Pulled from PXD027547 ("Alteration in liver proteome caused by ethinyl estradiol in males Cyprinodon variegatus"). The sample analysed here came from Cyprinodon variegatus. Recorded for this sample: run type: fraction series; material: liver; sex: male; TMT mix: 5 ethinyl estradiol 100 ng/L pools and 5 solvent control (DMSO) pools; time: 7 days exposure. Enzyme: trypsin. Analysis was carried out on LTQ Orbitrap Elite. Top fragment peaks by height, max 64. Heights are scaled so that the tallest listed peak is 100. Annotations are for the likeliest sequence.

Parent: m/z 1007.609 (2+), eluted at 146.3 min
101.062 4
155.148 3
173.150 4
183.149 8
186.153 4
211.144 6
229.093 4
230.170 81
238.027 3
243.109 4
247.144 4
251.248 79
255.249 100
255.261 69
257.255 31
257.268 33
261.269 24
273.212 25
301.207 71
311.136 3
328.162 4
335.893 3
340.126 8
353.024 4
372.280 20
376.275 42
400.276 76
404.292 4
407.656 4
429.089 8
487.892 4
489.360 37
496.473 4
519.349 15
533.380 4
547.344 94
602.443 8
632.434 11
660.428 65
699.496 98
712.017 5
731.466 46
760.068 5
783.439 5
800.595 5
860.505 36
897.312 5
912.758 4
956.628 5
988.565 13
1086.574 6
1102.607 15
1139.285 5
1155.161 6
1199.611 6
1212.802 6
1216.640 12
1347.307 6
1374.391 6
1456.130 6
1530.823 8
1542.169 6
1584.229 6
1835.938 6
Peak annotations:
y1 +K[TMT6plex]	376.28
y2 +L	489.36
y3 +I	602.44
y4 +P	699.50
b1 +[TMT6plex]-A	301.21
b2 +V	400.28
b3 +F	547.34
b4 +L	660.43
b5 +A	731.47
b6 +E	860.51
b7 +Q	988.57
b8 +N	1102.61
a1	273.21
a2	372.28
a3	519.35
a4	632.43
PI-CO internal	183.15
PI internal	211.14
NN internal	229.09
QN internal	243.11
VF internal	247.14
NNV internal	328.16
whole tag	230.17
Top hit: [TMT6plex]-AVFLAEQNNVPILK[TMT6plex] - very high, 99%
Molecular formula: C88[13C]8H158N20[15N]2O24; Protein: Sodium/potassium-transporting ATPase subunit alpha (A0A3Q2FU86); Position in protein: 336-349; Protein's organism: Cyprinodon variegatus; Observed mass: 2013.203 Da; Stretches of unproven order: N9-V10